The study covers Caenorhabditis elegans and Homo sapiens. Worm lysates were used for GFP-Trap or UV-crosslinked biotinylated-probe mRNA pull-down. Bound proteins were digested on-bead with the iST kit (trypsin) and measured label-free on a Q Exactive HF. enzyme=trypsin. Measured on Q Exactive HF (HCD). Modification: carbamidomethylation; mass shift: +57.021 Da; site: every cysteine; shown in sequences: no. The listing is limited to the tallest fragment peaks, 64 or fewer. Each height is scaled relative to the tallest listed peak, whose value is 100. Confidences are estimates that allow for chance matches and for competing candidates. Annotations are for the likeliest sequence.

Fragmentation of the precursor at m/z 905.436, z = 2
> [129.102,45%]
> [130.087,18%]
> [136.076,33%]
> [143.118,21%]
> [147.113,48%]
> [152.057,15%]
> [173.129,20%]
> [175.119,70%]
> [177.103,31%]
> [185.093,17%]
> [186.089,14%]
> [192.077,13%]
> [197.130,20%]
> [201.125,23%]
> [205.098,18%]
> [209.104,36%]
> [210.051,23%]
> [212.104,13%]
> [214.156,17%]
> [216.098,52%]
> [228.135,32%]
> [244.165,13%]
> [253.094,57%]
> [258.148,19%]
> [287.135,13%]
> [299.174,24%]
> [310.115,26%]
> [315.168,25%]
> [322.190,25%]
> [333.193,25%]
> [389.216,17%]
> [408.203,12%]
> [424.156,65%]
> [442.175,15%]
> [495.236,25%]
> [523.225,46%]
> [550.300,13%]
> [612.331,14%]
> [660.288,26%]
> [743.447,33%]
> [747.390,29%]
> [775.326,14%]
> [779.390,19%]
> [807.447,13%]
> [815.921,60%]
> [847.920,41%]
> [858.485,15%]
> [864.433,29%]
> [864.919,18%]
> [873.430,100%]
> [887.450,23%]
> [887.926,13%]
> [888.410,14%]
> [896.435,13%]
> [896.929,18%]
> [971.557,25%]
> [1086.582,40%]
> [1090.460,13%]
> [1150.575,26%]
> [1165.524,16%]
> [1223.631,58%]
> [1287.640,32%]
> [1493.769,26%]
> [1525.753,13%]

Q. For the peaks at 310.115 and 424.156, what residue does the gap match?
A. Spacing 114.041 -> asparagine (N), residue mass 114.043.

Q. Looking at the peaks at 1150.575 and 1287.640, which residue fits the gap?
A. The peaks are 137.065 apart, matching histidine (H) with residue mass 137.059.

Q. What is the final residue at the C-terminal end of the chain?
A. R, that is, arginine.

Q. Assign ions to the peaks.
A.
mz,ion
175.119,y(1)
807.447,y(7)
1150.575,y(10)
1287.640,y(11)
779.390,y(14) 2+
847.920,y(15) 2+
253.094,b(2)
310.115,b(3)
424.156,b(4)
523.225,b(5)
660.288,b(6)
888.410,b(8)
1090.460,b(10)
743.447,y(7)-CH4SO
971.557,y(9)-CH4SO
1086.582,y(10)-CH4SO
1493.769,y(14)-CH4SO
747.390,y(14)-CH4SO 2+
815.921,y(15)-CH4SO 2+
495.236,a(5)
873.430,prec-CH4SO 2+
896.435,prec-H2O 2+
896.929,prec-NH3 2+
408.203,internal HGNV

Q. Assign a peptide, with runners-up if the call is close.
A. DHGNVHDLDSLTALM[+15.9949]R
How sure: 99%

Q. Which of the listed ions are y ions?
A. y1, y7, y10, y11, y14 and y15.